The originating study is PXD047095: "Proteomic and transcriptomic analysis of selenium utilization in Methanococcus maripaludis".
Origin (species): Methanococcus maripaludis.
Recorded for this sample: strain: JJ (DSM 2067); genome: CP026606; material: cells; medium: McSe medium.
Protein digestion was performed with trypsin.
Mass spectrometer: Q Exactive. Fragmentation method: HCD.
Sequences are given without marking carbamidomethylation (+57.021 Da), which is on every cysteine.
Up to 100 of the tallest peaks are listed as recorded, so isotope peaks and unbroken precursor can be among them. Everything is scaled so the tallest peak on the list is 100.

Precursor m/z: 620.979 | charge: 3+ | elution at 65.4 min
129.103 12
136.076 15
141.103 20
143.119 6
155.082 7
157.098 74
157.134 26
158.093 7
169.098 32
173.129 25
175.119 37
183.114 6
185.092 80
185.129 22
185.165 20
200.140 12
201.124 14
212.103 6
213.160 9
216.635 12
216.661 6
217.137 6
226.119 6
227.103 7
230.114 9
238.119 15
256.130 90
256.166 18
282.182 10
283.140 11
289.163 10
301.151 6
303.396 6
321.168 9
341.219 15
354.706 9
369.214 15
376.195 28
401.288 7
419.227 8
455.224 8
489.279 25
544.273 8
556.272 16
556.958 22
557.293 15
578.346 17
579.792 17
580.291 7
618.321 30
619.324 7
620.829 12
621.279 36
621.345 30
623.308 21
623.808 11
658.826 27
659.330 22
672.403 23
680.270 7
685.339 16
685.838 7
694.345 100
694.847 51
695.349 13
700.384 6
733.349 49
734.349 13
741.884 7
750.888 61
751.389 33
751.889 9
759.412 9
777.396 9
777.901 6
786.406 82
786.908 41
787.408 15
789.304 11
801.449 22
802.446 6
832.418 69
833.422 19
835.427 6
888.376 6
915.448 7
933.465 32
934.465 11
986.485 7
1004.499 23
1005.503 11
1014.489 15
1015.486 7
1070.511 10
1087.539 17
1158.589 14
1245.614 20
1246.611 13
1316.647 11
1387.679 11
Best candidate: not identified
Measured neutral mass: 1859.915 Da